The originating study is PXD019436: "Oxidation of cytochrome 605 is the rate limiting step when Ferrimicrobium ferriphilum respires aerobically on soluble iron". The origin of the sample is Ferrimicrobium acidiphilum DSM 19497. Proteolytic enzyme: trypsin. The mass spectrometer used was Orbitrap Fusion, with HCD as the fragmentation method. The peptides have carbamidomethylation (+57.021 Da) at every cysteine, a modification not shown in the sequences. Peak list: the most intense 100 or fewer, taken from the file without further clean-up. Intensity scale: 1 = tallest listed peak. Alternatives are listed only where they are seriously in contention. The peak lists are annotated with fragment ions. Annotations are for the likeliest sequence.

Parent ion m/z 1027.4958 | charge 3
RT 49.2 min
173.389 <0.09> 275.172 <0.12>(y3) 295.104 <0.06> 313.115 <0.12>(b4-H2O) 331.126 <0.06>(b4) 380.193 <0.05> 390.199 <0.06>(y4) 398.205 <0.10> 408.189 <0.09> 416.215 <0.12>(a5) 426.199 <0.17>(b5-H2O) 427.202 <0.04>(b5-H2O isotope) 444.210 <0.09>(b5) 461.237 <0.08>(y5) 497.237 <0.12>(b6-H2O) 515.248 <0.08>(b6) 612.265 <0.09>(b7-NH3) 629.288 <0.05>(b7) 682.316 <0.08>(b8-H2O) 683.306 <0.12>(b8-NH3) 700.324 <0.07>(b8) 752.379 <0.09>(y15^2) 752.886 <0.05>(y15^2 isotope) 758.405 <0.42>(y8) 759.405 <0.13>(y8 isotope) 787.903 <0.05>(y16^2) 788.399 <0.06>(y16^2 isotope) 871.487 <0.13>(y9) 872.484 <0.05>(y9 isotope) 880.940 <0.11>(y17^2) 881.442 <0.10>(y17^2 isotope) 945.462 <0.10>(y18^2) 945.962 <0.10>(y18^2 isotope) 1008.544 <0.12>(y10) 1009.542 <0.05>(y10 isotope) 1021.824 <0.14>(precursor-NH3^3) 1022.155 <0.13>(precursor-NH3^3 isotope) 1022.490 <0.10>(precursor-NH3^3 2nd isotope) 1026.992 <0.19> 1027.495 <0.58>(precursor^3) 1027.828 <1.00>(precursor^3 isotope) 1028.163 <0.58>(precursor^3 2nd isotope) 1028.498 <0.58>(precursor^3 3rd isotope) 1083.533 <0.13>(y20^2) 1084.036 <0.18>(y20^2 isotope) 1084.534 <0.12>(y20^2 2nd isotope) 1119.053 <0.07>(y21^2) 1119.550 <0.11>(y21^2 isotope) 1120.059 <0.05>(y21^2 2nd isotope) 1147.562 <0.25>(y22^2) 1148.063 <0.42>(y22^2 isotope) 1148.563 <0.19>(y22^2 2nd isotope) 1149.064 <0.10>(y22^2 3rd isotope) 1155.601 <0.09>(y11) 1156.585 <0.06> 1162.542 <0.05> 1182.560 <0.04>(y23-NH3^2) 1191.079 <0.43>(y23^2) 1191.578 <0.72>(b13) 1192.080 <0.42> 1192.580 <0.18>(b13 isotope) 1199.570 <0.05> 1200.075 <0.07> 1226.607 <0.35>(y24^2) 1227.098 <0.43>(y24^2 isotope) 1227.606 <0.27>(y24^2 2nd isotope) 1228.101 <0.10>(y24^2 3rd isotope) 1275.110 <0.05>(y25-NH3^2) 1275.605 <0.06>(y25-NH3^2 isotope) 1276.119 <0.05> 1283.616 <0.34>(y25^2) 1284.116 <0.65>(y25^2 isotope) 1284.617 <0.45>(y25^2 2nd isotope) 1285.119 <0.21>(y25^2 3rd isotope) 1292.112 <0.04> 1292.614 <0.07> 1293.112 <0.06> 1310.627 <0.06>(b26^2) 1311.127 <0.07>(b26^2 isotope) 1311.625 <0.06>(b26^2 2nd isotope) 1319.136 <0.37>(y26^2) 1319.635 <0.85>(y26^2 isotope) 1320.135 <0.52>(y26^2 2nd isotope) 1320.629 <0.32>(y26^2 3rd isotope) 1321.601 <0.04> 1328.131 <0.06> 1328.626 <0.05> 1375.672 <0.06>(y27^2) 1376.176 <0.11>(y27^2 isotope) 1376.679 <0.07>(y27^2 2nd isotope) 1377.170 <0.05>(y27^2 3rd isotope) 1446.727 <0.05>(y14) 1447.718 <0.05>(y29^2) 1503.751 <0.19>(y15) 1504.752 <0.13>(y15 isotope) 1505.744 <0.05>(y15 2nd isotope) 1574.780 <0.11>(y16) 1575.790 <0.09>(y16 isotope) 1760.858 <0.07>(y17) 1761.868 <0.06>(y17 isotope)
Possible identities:
  AN[Deamidated]GSIANASGALYEWAGGYAFHLPTVADAGK - 95%
Modifications: deamidation on N2; Formula: C139H202N36O44; Calculated monoisotopic mass: 3079.4676 Da; Cleavages seen: 21 of 30; Protein match: Uncharacterized protein (FEAC_09450, A0A0D8FVC6); Precursor neutral mass: 3079.466 Da